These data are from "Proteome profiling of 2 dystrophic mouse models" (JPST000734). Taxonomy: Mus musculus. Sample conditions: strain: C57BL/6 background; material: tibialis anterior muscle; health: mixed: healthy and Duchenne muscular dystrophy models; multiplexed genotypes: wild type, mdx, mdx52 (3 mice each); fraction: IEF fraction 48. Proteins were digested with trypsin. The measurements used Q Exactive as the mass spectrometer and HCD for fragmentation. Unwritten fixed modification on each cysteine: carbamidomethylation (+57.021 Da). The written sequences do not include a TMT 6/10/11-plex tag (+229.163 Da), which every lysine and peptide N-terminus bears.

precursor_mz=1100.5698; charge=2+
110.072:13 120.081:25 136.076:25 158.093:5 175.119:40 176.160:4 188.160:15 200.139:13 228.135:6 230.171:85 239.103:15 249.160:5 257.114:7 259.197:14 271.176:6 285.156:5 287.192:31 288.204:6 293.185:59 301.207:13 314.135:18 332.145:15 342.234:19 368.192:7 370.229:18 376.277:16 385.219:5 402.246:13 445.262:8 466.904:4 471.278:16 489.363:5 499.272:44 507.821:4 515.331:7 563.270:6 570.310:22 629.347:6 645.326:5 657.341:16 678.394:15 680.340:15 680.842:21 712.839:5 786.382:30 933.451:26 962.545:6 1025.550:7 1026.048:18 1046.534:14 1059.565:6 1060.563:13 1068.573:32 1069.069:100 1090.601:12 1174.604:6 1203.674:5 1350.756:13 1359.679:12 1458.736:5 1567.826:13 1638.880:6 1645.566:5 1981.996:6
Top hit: GM[Oxidation]EASEFLQNAVYINLR
Reliability: firm
Mods: oxidation on M2 | Calculated monoisotopic mass: 2199.1197 Da | Precursor error: +2.4 ppm | Matched intensity: 52% | Backbone bonds with an ion: 11 of 16 | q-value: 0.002 | Measured neutral mass: 2199.125 Da
Peak identities:
120.081: imm. F
136.076: imm. Y
158.093: y1-NH3
175.119: y1
230.171: tag ion
259.197: a1
271.176: y2-NH3
285.156: int(NAV)
287.192: b1
288.204: y2
370.229: b2-CH4SO
385.219: y3-NH3
402.246: y3
499.272: b3-CH4SO
515.331: y4
563.270: b3
570.310: b4-CH4SO
657.341: b5-CH4SO
678.394: y5
786.382: b6-CH4SO
933.451: b7-CH4SO
962.545: y8
1046.534: b8-CH4SO
1068.573: p-CH4SO²⁺
1090.601: y9
1203.674: y10
1350.756: y11
1359.679: b11-CH4SO
1458.736: b12-CH4SO